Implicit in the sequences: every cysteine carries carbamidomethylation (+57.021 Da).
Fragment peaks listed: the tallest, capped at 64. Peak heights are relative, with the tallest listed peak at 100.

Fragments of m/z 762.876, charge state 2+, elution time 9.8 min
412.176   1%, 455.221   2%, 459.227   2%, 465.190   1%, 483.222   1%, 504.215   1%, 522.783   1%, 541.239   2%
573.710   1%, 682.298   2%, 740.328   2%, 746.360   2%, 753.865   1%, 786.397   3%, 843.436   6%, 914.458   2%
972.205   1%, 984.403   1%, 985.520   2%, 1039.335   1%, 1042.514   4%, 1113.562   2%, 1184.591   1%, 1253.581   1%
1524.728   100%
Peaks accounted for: 412.176 is b5, 455.221 is a6, 483.222 is b6, 682.298 is b9, 753.865 is precursor-H2O++, 786.397 is y7, 843.436 is y8, 914.458 is y9, 985.520 is y10, 1042.514 is y11, 1113.562 is y12, 1184.591 is y13, 1253.581 is b15, 1524.728 is precursor
Peptide: GPDAAAGAAGEDAAKPR 0.90
Mods: none
Molecular formula: C62H101N21O24
Cleavages seen: 8 of 16
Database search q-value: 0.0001
From protein: DASH complex subunit DUO1 (PDIGIT_LOCUS13275, A0A9W4UQ92)
Protein positions: 29-45
Taxon: Periconia digitata
Precursor neutral mass: 1523.737 Da
Order not shown by the fragments: G1-A4, E11-K15, P16-R17

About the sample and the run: Sample source (organism): Periconia digitata. Sample details: strain: Y3 (CNCM I-4278); material: mycelium. Digest: trypsin. The instrument was timsTOF Pro.